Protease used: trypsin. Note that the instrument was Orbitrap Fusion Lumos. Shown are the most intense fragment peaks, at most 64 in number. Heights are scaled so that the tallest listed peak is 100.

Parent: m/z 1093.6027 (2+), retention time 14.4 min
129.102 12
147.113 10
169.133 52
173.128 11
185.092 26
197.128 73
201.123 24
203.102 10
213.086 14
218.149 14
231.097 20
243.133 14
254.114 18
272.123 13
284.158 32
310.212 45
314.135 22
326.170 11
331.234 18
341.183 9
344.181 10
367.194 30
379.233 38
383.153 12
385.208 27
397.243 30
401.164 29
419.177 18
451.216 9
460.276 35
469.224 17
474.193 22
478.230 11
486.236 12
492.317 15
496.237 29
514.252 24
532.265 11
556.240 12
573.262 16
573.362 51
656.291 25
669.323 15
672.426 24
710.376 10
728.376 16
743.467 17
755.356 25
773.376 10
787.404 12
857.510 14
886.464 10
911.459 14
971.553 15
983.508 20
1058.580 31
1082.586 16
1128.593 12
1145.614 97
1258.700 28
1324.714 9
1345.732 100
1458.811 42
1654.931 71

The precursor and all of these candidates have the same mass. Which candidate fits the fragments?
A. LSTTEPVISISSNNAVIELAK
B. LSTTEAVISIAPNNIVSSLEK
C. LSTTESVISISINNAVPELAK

(A)

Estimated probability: 0.99
Annotated peaks:
* 129.102 = y1-18
* 147.113 = y1
* 169.133 = PV-28 internal
* 173.128 = a2
* 185.092 = TT-18 internal
* 197.128 = PV internal
* 201.123 = b2
* 203.102 = TT internal
* 213.086 = TE-18 internal
* 218.149 = y2
* 231.097 = TE internal
* 243.133 = IE internal
* 284.158 = b3-18
* 310.212 = PVI internal
* 326.170 = EPV internal
* 331.234 = y3
* 385.208 = b4-18
* 397.243 = PVIS internal
* 419.177 = STTE internal
* 460.276 = y4
* 514.252 = b5-18
* 532.265 = b5
* 573.362 = y5
* 672.426 = y6
* 710.376 = b7-18
* 728.376 = b7
* 743.467 = y7
* 857.510 = y8
* 971.553 = y9
* 1058.580 = y10
* 1145.614 = y11
* 1258.700 = y12
* 1345.732 = y13
* 1458.811 = y14
* 1654.931 = y16